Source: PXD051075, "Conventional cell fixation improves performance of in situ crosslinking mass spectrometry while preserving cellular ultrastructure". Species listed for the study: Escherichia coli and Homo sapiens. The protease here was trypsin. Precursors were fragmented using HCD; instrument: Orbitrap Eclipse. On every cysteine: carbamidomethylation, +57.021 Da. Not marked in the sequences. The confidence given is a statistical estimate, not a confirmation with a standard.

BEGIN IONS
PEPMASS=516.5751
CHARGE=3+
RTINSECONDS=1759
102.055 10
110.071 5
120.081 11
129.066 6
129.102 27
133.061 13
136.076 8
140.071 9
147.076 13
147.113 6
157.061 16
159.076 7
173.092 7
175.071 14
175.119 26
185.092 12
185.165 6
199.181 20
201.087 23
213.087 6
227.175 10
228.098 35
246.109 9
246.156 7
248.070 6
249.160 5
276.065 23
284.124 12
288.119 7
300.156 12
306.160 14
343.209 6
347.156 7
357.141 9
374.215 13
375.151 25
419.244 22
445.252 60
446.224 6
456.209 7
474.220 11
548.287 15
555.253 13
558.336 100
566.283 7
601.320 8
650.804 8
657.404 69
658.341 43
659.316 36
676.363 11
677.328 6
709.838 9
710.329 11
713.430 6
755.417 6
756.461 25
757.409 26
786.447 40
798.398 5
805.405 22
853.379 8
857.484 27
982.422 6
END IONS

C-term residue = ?
R, arginine.

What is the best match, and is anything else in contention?
ETGERPSNEEIMR
Probability correct: 99%
Next best: -

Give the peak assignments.
a1 = 102.055; y1 = 175.119; b2-H2O = 213.087; b3 = 288.119; y2 = 306.160; y3 = 419.244; y4 = 548.287; b5-H2O = 555.253; y9++ = 566.283; y11-NH3++ = 650.804; y11++ = 659.316; y5 = 677.328; y12++ = 709.838; b8-H2O = 853.379; b9-H2O = 982.422
Another precursor seems to contribute: SSAEVIAQAR, charge 2, m/z 516.28; its peaks: b2 = 175.071; b3 = 246.109; y2 = 246.156; y3 = 374.215; b4 = 375.151; y4 = 445.252; b5 = 474.220; y5 = 558.336; y6 = 657.404; b7 = 658.341; y7 = 786.447; y8 = 857.484